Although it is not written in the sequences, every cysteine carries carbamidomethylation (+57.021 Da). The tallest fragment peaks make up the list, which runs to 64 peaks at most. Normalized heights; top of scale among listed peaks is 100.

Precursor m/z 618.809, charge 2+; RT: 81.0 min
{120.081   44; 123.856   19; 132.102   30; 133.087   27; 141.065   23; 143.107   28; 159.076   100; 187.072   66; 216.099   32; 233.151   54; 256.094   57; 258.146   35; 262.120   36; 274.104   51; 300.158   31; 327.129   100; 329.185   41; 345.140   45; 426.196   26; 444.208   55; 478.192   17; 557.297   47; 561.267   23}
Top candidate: DASAVLADFNTL (high, 99%)
Modifications: none
Bonds covered: 7 of 11
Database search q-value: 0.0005
Measured neutral mass: 1235.603 Da
Cleavage: one end was not made by the enzyme
Residues whose order the peaks leave open: D1-A2, A7-N10
Peak labels:
{120.081   44 <imm. F>; 123.856   19 <?>; 132.102   30 <y1>; 133.087   27 <?>; 141.065   23 <?>; 143.107   28 <?>; 159.076   100 <a2>; 187.072   66 <b2>; 216.099   32 <internal-NT>; 233.151   54 <y2>; 256.094   57 <b3-H2O>; 258.146   35 <internal-SAV>; 262.120   36 <internal-FN>; 274.104   51 <b3>; 300.158   31 <internal-LAD>; 327.129   100 <b4-H2O>; 329.185   41 <y3-H2O>; 345.140   45 <b4>; 426.196   26 <b5-H2O>; 444.208   55 <b5>; 478.192   17 <internal-DFNT>; 557.297   47 <b6>; 561.267   23 <?>}

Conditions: Species listed for the study: Lathyrus oleraceus and Aspergillus oryzae RIB40. Experimental condition: material: aqueous extract of colonized pea; time: 7 days; medium: whole yellow pea (solid-state fermentation). The protease used was trypsin. Note that the instrument was Orbitrap Exploris 480.